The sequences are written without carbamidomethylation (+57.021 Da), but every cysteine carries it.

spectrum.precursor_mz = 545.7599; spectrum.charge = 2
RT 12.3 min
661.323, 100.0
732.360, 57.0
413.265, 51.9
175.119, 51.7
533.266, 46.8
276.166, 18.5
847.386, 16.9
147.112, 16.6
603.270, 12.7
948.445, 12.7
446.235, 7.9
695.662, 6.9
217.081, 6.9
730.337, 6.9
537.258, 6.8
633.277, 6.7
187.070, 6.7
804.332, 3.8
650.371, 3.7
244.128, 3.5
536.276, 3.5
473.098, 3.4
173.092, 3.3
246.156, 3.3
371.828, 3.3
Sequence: AATDAGASAAER (0.99)
Formula: C42H71N15O19; Share of listed intensity explained: 65%; Bond coverage: 6 of 11; Neutral mass: 1089.505 Da; Order not fixed by the main ion series: A1-T3, G6-A7, A9-E11
Explained peaks: 173.092 (int. AT), 175.119 (y1), 187.070 (int. DA), 217.081 (int. TD), 244.128 (b3), 446.235 (y4), 533.266 (y5), 661.323 (y7), 732.360 (y8), 847.386 (y9)

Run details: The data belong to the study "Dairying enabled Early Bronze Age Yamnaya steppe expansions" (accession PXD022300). Recorded for this sample: organism: Homo sapiens; material: dental calculus (ancient). Protease: trypsin. The data come from Q Exactive HF.